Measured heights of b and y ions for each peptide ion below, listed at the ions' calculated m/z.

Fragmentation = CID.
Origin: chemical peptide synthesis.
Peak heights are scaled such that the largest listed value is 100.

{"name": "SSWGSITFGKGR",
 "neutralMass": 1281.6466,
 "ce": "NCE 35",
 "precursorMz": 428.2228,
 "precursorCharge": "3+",
 "mass": [865.489, 778.457, 719.336, 665.373, 618.288, 598.315, 564.325, 554.799, 526.264, 505.204, 461.759, 433.248, 417.257, 389.732, 361.151, 360.235, 333.190, 282.666, 232.140, 209.132, 175.119, 175.071],
 "rel": [1, 1, 1, 1, 1, 5, 1, 100, 1, 1, 83, 1, 1, 2, 3, 1, 1, 1, 1, 1, 7, 7],
 "annotation": ["y8", "y7", "b7", "y6", "b6", "y11++", "y5", "y10++", "b10++", "b5", "y9++", "y8++", "y4", "y7++", "b3", "y3", "y6++", "y5++", "y2", "y4++", "y1", "b2"]}

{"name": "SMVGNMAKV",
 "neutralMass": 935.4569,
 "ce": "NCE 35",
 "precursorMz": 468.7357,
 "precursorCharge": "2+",
 "mass": [849.432, 819.385, 718.392, 691.290, 620.253, 619.323, 562.302, 489.213, 448.259, 425.220, 410.196, 375.170, 359.699, 318.148, 317.218, 246.181, 224.633, 219.080],
 "rel": [1, 23, 100, 12, 21, 55, 4, 3, 3, 3, 15, 3, 16, 15, 7, 13, 1, 37],
 "annotation": ["y8", "b8", "y7", "b7", "b6", "y6", "y5", "b5", "y4", "y8++", "b8++", "b4", "y7++", "b3", "y3", "y2", "y4++", "b2"]}

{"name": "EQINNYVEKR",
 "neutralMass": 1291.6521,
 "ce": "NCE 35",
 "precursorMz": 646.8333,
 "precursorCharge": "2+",
 "mass": [1163.617, 1118.548, 1035.558, 990.453, 922.474, 861.410, 808.431, 762.342, 694.388, 599.278, 582.312, 531.325, 518.283, 461.741, 432.257, 404.719, 371.193, 303.214, 258.108],
 "rel": [1, 6, 45, 25, 100, 10, 32, 9, 43, 7, 52, 46, 51, 19, 36, 1, 7, 81, 18],
 "annotation": ["y9", "b9", "y8", "b8", "y7", "b7", "y6", "b6", "y5", "b5", "y9++", "y4", "y8++", "y7++", "y3", "y6++", "b3", "y2", "b2"]}

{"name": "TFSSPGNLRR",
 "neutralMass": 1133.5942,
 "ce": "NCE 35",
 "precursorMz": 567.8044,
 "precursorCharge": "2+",
 "mass": [1033.554, 960.490, 886.485, 804.389, 799.453, 712.421, 691.305, 615.369, 577.262, 558.347, 520.240, 517.281, 480.749, 443.746, 423.187, 400.230, 356.714, 336.155, 331.220, 308.188, 249.123, 175.119],
 "rel": [1, 15, 3, 1, 1, 8, 1, 2, 1, 100, 2, 6, 1, 13, 1, 6, 11, 2, 1, 1, 7, 6],
 "annotation": ["y9", "b9", "y8", "b8", "y7", "y6", "b7", "y5", "b6", "y4", "b5", "y9++", "b9++", "y8++", "b4", "y7++", "y6++", "b3", "y2", "y5++", "b2", "y1"]}

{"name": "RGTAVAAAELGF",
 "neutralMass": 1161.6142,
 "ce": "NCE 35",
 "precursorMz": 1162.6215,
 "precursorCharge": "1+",
 "mass": [1006.520, 997.543, 949.499, 940.521, 848.451, 827.437, 777.414, 698.394, 678.346, 627.357, 607.309, 556.320, 536.271, 485.283, 465.234, 386.215, 336.192],
 "rel": [1, 28, 1, 13, 1, 100, 1, 14, 1, 7, 1, 5, 1, 3, 1, 2, 1],
 "annotation": ["y11", "b11", "y10", "b10", "y9", "b9", "y8", "b8", "y7", "b7", "y6", "b6", "y5", "b5", "y4", "b4", "y3"]}

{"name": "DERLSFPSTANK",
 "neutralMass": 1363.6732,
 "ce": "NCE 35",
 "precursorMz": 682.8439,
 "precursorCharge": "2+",
 "mass": [1218.575, 1120.611, 1104.532, 1033.495, 964.510, 932.447, 851.426, 845.415, 764.394, 748.362, 625.330, 617.325, 609.791, 601.294, 560.809, 552.770, 520.273, 517.251, 514.262, 466.727, 433.241, 426.217, 423.211, 401.178, 332.193, 309.166, 261.156, 245.077],
 "rel": [6, 1, 13, 4, 3, 3, 3, 1, 3, 20, 100, 17, 1, 5, 11, 1, 1, 1, 1, 1, 2, 1, 1, 2, 2, 1, 4, 1],
 "annotation": ["b11", "y10", "b10", "b9", "y9", "b8", "y8", "b7", "y7", "b6", "y11++", "y6", "b11++", "b5", "y10++", "b10++", "y5", "b9++", "b4", "b8++", "y4", "y8++", "b7++", "b3", "y3", "y6++", "y2", "b2"]}

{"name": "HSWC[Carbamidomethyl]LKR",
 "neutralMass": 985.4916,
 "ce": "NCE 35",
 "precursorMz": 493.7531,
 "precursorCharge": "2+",
 "mass": [849.440, 812.387, 762.408, 684.292, 576.329, 571.208, 425.224, 416.298, 411.178, 406.697, 342.650, 303.214, 288.668, 286.108, 225.098, 175.119],
 "rel": [87, 38, 100, 15, 27, 9, 36, 15, 13, 9, 6, 10, 4, 4, 47, 41],
 "annotation": ["y6", "b6", "y5", "b5", "y4", "b4", "y6++", "y3", "b3", "b6++", "b5++", "y2", "y4++", "b4++", "b2", "y1"]}